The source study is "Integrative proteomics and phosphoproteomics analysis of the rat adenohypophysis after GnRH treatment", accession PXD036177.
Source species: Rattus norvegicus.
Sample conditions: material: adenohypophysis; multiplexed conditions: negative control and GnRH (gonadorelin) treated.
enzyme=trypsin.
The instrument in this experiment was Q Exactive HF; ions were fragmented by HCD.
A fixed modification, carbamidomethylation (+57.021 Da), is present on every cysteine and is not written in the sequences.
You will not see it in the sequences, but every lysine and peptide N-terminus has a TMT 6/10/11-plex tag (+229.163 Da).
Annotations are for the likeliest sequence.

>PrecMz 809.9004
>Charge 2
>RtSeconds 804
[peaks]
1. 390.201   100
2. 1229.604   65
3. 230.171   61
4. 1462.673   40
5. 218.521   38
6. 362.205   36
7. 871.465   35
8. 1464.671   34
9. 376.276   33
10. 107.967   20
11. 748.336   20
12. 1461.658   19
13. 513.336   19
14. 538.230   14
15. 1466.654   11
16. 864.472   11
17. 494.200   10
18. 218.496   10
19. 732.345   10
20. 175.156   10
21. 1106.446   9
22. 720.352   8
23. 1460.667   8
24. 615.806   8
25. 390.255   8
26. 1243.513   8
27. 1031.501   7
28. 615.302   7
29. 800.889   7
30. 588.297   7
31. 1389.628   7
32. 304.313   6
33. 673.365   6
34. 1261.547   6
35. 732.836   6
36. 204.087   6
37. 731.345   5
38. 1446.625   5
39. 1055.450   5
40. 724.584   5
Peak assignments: y1 +K = 376.276; y2 +H = 513.336; y3 +C = 673.365; y5 +PT = 871.465; y6 +C = 1031.501; y8 +PT = 1229.604; y8++ = 615.302; b1 +C = 390.201; b3 +PT = 588.297; b4 +C = 748.336; b7 +PTC = 1106.446; b8 +H = 1243.513; a1 = 362.205; precursor-H2O++ = 800.889; whole tag = 230.171; y8++ 13C = 615.806
Matches: {"CPTCPTCHK": "confident"}
Modifications: only the fixed ones; Molecular formula: C61[13C]8H113N17[15N]2O19S3; Monoisotopic mass: 1617.7831 Da; Error: +1.9 ppm; Intensity explained: 59%; Backbone bonds with an ion: 6 of 8